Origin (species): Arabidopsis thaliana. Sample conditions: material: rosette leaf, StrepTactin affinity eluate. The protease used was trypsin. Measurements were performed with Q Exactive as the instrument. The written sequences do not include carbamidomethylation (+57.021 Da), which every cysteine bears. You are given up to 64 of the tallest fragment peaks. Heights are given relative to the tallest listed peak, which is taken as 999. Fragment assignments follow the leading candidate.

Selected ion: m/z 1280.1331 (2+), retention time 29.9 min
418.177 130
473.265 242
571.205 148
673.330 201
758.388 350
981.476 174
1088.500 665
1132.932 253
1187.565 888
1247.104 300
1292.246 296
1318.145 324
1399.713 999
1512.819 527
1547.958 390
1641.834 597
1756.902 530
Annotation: 473.265: y(4) | 758.388: y(7) +GPM | 1088.500: y(11) | 1187.565: y(12) +V | 1399.713: y(14) +LV | 1512.819: y(15) +I | 673.330: b(7)
Assignment: MITGAAQMDGAILVVSGADGPMPQTK 90%
Share of listed intensity explained: 55%; Cleavages seen: 7 of 25; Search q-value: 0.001; Observed mass: 2558.252 Da; Cleavage: one end was not made by the enzyme